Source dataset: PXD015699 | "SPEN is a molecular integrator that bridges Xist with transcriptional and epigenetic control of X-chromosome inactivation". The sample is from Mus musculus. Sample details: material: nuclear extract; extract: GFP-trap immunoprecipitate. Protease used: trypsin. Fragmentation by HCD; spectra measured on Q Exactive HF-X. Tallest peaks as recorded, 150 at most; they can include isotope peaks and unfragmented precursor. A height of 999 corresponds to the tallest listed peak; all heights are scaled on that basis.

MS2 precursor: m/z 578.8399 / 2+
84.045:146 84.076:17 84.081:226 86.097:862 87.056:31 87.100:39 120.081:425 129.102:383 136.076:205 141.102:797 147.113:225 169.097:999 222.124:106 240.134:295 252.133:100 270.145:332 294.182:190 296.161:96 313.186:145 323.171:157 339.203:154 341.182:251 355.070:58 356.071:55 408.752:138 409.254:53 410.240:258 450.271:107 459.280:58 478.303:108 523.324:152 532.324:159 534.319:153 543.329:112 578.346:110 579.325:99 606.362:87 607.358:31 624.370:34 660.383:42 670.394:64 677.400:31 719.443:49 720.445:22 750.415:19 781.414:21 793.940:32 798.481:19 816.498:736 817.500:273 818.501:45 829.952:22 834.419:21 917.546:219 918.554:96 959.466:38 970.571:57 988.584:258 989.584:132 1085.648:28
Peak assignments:
147.113: y(1)
294.182: y(2)
478.303: y(4)
606.362: y(5)
719.443: y(6)
816.498: y(7)
408.752: y(7)(2+)
917.546: y(8)
459.280: y(8)(2+)
988.584: y(9)
169.097: b(2)
240.134: b(3)
341.182: b(4)
750.415: b(8)
129.102: y(1)-18
450.271: y(8)-18(2+)
970.571: y(9)-18
534.319: y(10)-18(2+)
222.124: b(3)-18
323.171: b(4)-18
141.102: a(2)
313.186: a(4)
252.133: internal PAT-18
270.145: internal PAT
339.203: internal PLQ
410.240: internal PLQA
523.324: internal PLQAI
670.394: internal PLQAIF
84.045: imm Q-17
84.081: imm K-17
86.097: imm L/I
120.081: imm F
87.100: imm L/I+i
409.254: y(7)(2+)+i
720.445: y(6)+i
817.500: y(7)+i
818.501: y(7)+2i
918.554: y(8)+i
989.584: y(9)+i
Possible peptides:
1) APATPLQAIFK, 0.99
Mods: none
Theoretical neutral mass: 1155.6652 Da
Precursor error: +0.0 ppm
Intensity explained: 88%
Bond coverage: 9 of 10
Protein match: Ras-responsive element-binding protein 1 (Rreb1, Q3UH06)
Location: 490-500
Protein's organism: Mus musculus